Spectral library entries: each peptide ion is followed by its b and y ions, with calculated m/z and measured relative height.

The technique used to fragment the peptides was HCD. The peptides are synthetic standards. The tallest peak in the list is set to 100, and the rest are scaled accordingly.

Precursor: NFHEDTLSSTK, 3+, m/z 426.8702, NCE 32
147.113  31 [y1] / 211.616  4 [y4++] / 248.160  32 [y2] / 335.193  21 [y3]
399.178  9 [b3] / 422.225  100 [y4] / 509.246  8 [y9++] / 528.220  5 [b4]
535.309  15 [y5] / 636.356  3 [y6] / 643.247  12 [b5] / 744.295  16 [b6]
880.426  6 [y8]

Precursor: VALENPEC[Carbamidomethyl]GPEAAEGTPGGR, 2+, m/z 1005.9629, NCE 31
171.113  19 [b2] / 175.119  4 [y1] / 232.140  2 [y2] / 284.197  17 [b3]
289.162  3 [y3] / 386.215  78 [y4] / 413.239  9 [b4] / 487.262  5 [y5]
521.252  3 [y11++] / 527.282  11 [b5] / 544.284  32 [y6] / 624.335  1 [b6]
629.778  5 [y13++] / 673.326  18 [y7] / 694.299  2 [y14++] / 742.825  44 [y15++]
744.363  25 [y8] / 753.378  4 [b7] / 799.847  6 [y16++] / 815.401  18 [y9]
913.408  3 [b8] / 944.443  3 [y10] / 970.430  3 [b9] / 1041.496  36 [y11]
1098.517  61 [y12] / 1258.548  41 [y13] / 1387.591  13 [y14] / 1467.642  5 [b14]
1484.643  100 [y15] / 1524.663  5 [b15] / 1598.686  21 [y16]

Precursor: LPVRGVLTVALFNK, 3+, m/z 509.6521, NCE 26
147.113  5 [y1] / 211.144  4 [b2] / 261.156  14 [y2] / 296.676  3 [y5++]
311.705  14 [b6++] / 346.211  7 [y6++] / 368.247  11 [b7++] / 396.734  5 [y7++]
408.224  28 [y3] / 418.771  12 [b8++] / 453.276  2 [y8++] / 468.305  7 [b9++]
503.824  7 [b10++] / 521.308  39 [y4] / 592.345  100 [y5] / 622.404  35 [b6]
658.906  19 [y12++] / 691.414  41 [y6] / 707.432  90 [y13++] / 735.488  26 [b7]
792.461  38 [y7] / 836.535  33 [b8] / 905.545  5 [y8] / 935.604  8 [b9]
1006.641  8 [b10]

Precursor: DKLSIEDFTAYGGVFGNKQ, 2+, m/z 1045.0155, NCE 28
147.076  38 [y1] / 244.129  71 [b2] / 275.171  33 [y2] / 357.213  76 [b3]
389.214  14 [y3] / 444.245  43 [b4] / 446.236  48 [y4] / 557.329  52 [b5]
593.304  90 [y5] / 686.372  29 [b6] / 692.373  10 [y6] / 749.394  29 [y7]
801.399  52 [b7] / 806.416  100 [y8] / 923.455  10 [y17++] / 948.467  24 [b8]
969.479  71 [y9] / 971.981  29 [b18++] / 987.502  43 [y18++] / 1040.516  52 [y10]
1049.515  29 [b9] / 1120.552  24 [b10] / 1141.564  48 [y11] / 1283.615  33 [b11]
1288.632  48 [y12] / 1403.659  33 [y13] / 1496.727  10 [b14] / 1532.702  29 [y14]

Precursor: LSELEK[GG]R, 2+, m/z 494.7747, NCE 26
175.119  12 [y1] / 201.123  52 [b2] / 330.166  25 [b3] / 394.717  16 [y5++]
417.257  35 [y2] / 438.233  53 [y6++] / 443.250  7 [b4] / 546.299  71 [y3]
572.293  3 [b5] / 659.383  82 [y4] / 788.426  100 [y5] / 814.430  3 [b6]
875.458  100 [y6]

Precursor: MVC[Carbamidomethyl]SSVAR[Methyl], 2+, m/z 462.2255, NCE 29
189.135  9 [y1] / 231.116  14 [b2] / 260.172  3 [y2] / 347.171  10 [y6++]
359.240  3 [y3] / 391.147  3 [b3] / 396.705  2 [y7++] / 446.272  11 [y4]
533.304  29 [y5] / 693.335  100 [y6] / 792.403  12 [y7]

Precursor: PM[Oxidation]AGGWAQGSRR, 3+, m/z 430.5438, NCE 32
175.119  12 [y1] / 245.095  14 [b2] / 302.170  1 [y5++] / 316.133  2 [b3]
337.688  3 [y6++] / 430.728  4 [y7++] / 459.239  8 [y8++] / 475.274  3 [y4]
487.749  28 [y9++] / 523.268  100 [y10++] / 596.786  26 [y11++] / 603.332  3 [y5]
616.255  2 [b6] / 674.369  3 [y6]

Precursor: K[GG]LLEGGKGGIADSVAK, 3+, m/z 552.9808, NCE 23
147.113  7 [y1] / 218.150  6 [y2] / 356.229  23 [b2] / 404.250  9 [y4]
420.751  12 [b7++] / 449.261  4 [b8++] / 469.313  14 [b3] / 519.277  3 [y5]
530.293  30 [y12++] / 534.314  80 [b10++] / 590.314  16 [y6] / 594.815  27 [y13++]
598.356  15 [b4] / 627.346  11 [b12++] / 651.357  100 [y14++] / 670.862  5 [b13++]
707.899  16 [y15++] / 712.399  9 [b6] / 720.396  6 [b14++] / 755.915  4 [b15++]
760.420  4 [y8] / 817.441  19 [y9]

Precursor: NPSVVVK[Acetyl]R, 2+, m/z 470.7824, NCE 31
175.119  13 [y1] / 212.103  22 [b2] / 272.184  7 [y4++] / 299.135  5 [b3]
345.224  21 [y2] / 413.761  20 [y7++] / 444.293  53 [y3] / 497.272  1 [b5]
543.361  100 [y4] / 642.430  63 [y5] / 729.462  53 [y6] / 826.515  4 [y7]

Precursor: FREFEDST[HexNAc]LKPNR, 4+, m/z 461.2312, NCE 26
175.119  9 [y1] / 193.611  2 [y3++] / 257.658  11 [y4++] / 304.177  2 [b2]
314.200  10 [y5++] / 355.169  2 [b5++] / 386.215  100 [y3] / 412.682  6 [b6++]
456.198  3 [b7++] / 466.264  9 [y6++] / 514.310  38 [y4] / 580.288  7 [b4]
627.394  22 [y5] / 709.330  11 [b5] / 824.357  53 [b6] / 911.389  10 [b7]

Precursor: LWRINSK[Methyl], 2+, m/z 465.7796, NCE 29
161.128  100 [y1] / 248.160  27 [y2] / 300.171  21 [b2] / 362.203  14 [y3]
409.238  68 [y6++] / 456.272  43 [b3] / 475.287  52 [y4] / 631.389  49 [y5]
683.399  46 [b5] / 770.431  73 [b6] / 817.468  73 [y6]

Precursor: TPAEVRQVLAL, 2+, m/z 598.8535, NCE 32
132.102  32 [y1] / 199.108  31 [b2] / 203.139  56 [y2] / 270.145  17 [b3]
316.223  7 [y3] / 350.229  3 [y6++] / 391.711  49 [b7++] / 399.187  13 [b4]
441.246  100 [b8++] / 497.788  44 [b9++] / 533.306  21 [b10++] / 548.330  29 [y10++]
654.357  5 [b6] / 699.451  16 [y6] / 782.416  31 [b7] / 798.520  29 [y7]
881.484  73 [b8] / 927.562  40 [y8] / 994.568  64 [b9] / 998.599  75 [y9]
1065.605  29 [b10] / 1095.652  15 [y10]

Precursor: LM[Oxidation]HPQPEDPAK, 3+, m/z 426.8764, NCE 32
147.113  28 [y1] / 199.596  1 [b3++] / 218.150  16 [y2] / 261.127  3 [b2]
312.152  8 [b5++] / 315.203  100 [y3] / 328.666  10 [y6++] / 360.679  1 [b6++]
398.186  28 [b3] / 425.200  2 [b7++] / 430.230  14 [y4] / 441.222  4 [y8++]
482.713  3 [b8++] / 495.238  1 [b4] / 509.751  1 [y9++] / 583.269  6 [y10++]
623.297  17 [b5] / 656.325  58 [y6] / 881.436  13 [y8] / 964.419  4 [b8]